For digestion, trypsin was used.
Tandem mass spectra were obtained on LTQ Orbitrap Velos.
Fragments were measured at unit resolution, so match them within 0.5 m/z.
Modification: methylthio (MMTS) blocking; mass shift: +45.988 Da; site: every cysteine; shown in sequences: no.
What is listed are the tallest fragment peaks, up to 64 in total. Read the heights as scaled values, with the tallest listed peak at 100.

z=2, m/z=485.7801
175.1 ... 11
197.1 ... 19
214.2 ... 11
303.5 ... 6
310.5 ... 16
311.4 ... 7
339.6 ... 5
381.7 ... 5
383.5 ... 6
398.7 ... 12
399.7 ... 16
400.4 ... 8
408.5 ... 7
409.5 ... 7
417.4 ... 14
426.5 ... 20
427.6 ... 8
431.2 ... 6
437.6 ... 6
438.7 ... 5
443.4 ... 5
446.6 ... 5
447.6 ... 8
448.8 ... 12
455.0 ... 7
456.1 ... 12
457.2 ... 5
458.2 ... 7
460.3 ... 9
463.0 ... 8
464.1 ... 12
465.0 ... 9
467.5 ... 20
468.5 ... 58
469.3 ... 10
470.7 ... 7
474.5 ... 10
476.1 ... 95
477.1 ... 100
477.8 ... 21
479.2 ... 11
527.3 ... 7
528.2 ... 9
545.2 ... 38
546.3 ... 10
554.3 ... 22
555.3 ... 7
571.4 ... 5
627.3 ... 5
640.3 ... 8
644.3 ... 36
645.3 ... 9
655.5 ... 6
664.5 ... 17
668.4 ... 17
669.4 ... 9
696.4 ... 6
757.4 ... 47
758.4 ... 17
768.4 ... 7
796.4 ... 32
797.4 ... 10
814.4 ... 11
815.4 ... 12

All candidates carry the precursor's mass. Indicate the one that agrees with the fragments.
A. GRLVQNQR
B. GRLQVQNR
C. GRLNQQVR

A fits best.

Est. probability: 0.99
Labelled peaks:
y1: 175.1
b2-NH3: 197.1
b2: 214.2
p-H2O^2: 477.1
y4-NH3: 528.2
y4: 545.2
y4 iso1: 546.3
b5: 554.3
b5 iso1: 555.3
y5-NH3: 627.3
a6: 640.3
y5: 644.3
y5 iso1: 645.3
b6: 668.4
b6 iso1: 669.4
y6: 757.4
y6 iso1: 758.4
a7: 768.4
b7: 796.4
b7 iso1: 797.4